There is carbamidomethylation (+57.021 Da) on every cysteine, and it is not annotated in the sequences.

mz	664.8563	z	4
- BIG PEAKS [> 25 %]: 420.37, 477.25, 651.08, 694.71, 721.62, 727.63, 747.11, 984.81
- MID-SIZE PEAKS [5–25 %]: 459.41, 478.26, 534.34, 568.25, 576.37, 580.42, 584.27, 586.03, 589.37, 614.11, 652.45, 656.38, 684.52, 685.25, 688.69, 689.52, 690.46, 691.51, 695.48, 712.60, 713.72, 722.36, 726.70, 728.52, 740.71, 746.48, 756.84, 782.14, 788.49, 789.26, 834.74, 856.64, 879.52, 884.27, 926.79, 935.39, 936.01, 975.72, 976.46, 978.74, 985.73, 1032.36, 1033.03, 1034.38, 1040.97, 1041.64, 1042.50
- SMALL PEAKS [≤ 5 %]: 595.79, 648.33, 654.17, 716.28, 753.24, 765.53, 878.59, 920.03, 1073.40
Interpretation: QVLEDADLKKEEIDEIVLVGGSTR (99%)
Modified residues: none
Elemental formula: C114H194N30O42
Error: -0.2 ppm
Order not shown by the fragments: Q1-A6, D7-I16, G21-R24
Explained peaks: [(420.37, "y4"), (477.25, "y5"), (576.37, "y6"), (689.52, "y7"), (788.49, "y8"), (656.38, "b6"), (984.81, "b17^2"), (1040.97, "b18^2"), (727.63, "b19^3"), (975.72, "b17-18^2"), (694.71, "y13^2 or b18^3"), (478.26, "y5 M+1")]

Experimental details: Species: Magallana gigas. Experimental condition: material: gill mitochondria; extract: phosphoprotein-enriched mitochondrial proteins. Proteolytic enzyme: trypsin. Fragments were measured at unit resolution, so match them within 0.5 m/z.